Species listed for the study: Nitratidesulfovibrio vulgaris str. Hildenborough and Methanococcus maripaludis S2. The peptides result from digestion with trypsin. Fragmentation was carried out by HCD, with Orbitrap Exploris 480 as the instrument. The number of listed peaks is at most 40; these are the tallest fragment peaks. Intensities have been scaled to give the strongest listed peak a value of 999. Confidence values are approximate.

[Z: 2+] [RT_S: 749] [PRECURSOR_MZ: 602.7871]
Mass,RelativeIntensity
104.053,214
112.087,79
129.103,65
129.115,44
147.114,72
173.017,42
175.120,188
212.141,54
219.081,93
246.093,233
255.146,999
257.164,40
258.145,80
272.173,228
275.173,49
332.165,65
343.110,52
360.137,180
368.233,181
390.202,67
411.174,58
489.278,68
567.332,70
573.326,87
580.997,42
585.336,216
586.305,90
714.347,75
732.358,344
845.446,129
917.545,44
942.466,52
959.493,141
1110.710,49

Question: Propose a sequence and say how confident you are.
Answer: MNNIENVDQK
Conf.: confident

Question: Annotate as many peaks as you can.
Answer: M immonium at 104.053; y1-H2O at 129.103; y1 at 147.114; b2 at 246.093; y2-H2O at 257.164; y2-NH3 at 258.145; y2 at 275.173; b3-NH3 at 343.110; b3 at 360.137; y3 at 390.202; y6-H2O at 714.347; y6 at 732.358; y7 at 845.446; y8-NH3 at 942.466; y8 at 959.493